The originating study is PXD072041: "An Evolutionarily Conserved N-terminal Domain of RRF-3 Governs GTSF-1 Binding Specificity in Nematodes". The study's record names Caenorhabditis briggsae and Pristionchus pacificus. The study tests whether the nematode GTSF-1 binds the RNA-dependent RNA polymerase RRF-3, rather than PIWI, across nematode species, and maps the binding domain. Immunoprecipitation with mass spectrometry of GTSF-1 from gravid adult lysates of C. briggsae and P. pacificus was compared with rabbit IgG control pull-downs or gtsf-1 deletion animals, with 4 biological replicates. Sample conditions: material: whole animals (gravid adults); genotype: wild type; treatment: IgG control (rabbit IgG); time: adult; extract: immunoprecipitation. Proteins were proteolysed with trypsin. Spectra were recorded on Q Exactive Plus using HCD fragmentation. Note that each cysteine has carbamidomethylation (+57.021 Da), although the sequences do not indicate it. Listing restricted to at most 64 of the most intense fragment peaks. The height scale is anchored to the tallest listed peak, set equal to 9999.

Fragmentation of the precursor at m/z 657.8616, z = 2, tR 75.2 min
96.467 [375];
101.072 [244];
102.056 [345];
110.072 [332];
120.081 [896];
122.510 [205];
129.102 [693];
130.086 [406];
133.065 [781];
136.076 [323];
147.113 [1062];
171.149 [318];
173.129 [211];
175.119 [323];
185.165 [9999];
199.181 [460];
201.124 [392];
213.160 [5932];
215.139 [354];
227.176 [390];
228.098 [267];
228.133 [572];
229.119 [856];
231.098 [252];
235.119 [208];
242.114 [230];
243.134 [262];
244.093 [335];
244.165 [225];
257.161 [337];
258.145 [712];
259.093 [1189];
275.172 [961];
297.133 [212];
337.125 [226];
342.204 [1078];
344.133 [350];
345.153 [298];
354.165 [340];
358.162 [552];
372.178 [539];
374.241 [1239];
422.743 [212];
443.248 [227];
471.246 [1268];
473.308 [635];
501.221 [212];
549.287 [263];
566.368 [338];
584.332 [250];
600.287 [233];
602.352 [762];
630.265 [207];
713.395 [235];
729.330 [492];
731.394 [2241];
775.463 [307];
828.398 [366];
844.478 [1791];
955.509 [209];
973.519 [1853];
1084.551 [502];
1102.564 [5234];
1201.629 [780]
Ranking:
1) IVEEIEEVVQK, 99%
Explained intensity: 83%
Bond coverage: 10 of 10
Organism: Pristionchus pacificus
Neutral mass: 1313.709 Da
Stretches of unproven order: none
Fragment ions: immonium Q 101.072; immonium E 102.056; y1-H2O+ 129.102; y1-NH3+ 130.086; y1+ 147.113; a2+ 185.165; internal-VE-CO 201.124; b2+ 213.160; internal-EI-CO 215.139; internal-VQ 228.133; internal-VE 229.119; internal-EE-CO 231.098; internal-EI 243.134; y2-H2O+ 257.161; y2-NH3+ 258.145; internal-EE 259.093; y2+ 275.172; b3+ 342.204; internal-EEI-H2O 354.165; internal-VEE 358.162; internal-EEI 372.178; y3+ 374.241; y7++ 422.743; a4+ 443.248; b4+ 471.246; y4+ 473.308; internal-EEIE 501.221; b5+ 584.332; y5+ 602.352; y6+ 731.394; y7+ 844.478; y8-H2O+ 955.509; y8+ 973.519; y9-H2O+ 1084.551; y9+ 1102.564; y10+ 1201.629